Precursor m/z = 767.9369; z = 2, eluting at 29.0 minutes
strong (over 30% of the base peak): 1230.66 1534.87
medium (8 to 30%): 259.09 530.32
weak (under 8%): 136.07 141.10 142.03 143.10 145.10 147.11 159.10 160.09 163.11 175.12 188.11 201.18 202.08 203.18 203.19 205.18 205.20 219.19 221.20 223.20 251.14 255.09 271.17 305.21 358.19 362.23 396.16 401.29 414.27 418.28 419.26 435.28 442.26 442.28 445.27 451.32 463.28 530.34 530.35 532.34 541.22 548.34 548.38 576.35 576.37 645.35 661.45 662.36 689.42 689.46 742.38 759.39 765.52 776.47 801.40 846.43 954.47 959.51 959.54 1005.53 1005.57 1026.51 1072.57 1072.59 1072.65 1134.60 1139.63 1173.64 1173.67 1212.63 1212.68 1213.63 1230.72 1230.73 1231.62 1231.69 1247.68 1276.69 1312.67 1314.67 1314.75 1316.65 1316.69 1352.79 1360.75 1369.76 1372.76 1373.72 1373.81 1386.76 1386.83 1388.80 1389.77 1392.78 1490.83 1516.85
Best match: (+304.21)-GTLLSNDELLR [near certain]
Mods: an iTRAQ 8-plex tag on the N-terminus
Molecular formula: C59[13C]7H115N18[15N]O22
Calculated mass: 1533.8669 Da
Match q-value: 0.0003
Protein: Multidrug RND transporter (TEU_02095, A0A097QRX3)
Location: 253-263
Protein's organism: Thermococcus eurythermalis
Neutral mass: 1533.859 Da
Peak identities:
* 175.12 = y1
* 305.21 = tag ion
* 362.23 = b1
* 401.29 = y3
* 435.28 = a2
* 445.27 = b2-H2O
* 463.28 = b2
* 530.32 = y4
* 548.38 = a3
* 576.37 = b3
* 645.35 = y5
* 661.45 = a4
* 689.46 = b4
* 742.38 = y6-NH3
* 759.39 = y6
* 776.47 = b5
* 846.43 = y7
* 959.51 = y8
* 1005.53 = b7
* 1072.59 = y9
* 1134.60 = b8
* 1173.64 = y10
* 1230.66 = b9-NH3
* 1247.68 = b9
* 1360.75 = b10
* 1534.87 = precursor

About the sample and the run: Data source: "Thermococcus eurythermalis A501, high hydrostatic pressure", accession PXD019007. The sample originates from Thermococcus eurythermalis. Quantitative proteomics of the hyperthermophilic, piezophilic archaeon Thermococcus eurythermalis A501 under extreme stresses, here high hydrostatic pressure. Cells grown at 40 MPa (at 85°C and 95°C) were compared with the optimal condition (85°C, pH 7, 2.3% NaCl, 10 MPa), using quadruplicate cultures and 8-plex iTRAQ labelling. The sample: strain: A501; material: cells; medium: Thermococcales rich medium; genome: CP008887-CP008888. The protein sample was treated with trypsin for digestion. Acquisition was done on TripleTOF 5600.